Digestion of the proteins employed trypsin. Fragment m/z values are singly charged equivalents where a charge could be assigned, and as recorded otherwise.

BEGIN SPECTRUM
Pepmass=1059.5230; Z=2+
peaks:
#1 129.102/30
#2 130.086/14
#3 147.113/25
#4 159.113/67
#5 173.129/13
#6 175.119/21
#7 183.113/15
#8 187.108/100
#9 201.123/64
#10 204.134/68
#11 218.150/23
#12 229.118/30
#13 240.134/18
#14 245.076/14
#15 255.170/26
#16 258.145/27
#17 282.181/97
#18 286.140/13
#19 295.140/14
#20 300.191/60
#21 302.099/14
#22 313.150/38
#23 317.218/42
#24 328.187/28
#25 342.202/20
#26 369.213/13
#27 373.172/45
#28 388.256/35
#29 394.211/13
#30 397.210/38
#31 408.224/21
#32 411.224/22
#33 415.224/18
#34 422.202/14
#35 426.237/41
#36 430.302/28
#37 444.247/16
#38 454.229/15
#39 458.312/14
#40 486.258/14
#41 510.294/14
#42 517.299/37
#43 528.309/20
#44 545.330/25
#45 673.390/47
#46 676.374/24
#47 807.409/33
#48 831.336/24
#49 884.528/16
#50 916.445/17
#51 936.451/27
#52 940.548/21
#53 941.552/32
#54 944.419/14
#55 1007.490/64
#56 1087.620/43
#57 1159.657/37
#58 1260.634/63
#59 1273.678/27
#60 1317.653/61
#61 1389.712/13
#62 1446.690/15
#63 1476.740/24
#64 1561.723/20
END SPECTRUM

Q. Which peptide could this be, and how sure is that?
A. SVISGLDEGPGVAEMMDLLGK
Confidence: 99%

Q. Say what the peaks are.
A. 187.108 (b2), 282.181 (b3-H2O), 204.134 (y2), 159.113 (a2), 201.123 (int. IS), 1007.490 (y9), 1260.634 (y12), 1317.653 (y13), 300.191 (b3), 373.172 (int. SGLD), 317.218 (y3), 426.237 (b5-H2O), 807.409 (y7), 229.118 (int. LD), 129.102 (y1-H2O), 430.302 (y4), 258.145 (int. ISG), 936.451 (y8), 545.330 (y5), 147.113 (y1), 676.374 (y6), 1561.723 (y15), 342.202 (int. DLL), 240.134 (int. ISG-H2O), 444.247 (b5), 183.113 (int. IS-H2O), 1446.690 (y14), 454.229 (int. PGVAE), 245.076 (int. DE), 130.086 (y1-NH3), 302.099 (int. DEG), 173.129 (int. IS-CO), 286.140 (int. GLD), 369.213 (b4-H2O)

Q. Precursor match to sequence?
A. The calculated value is m/z 1059.5265, and the resulting error is -3.3 ppm.

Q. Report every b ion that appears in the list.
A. b2, b3 and b5.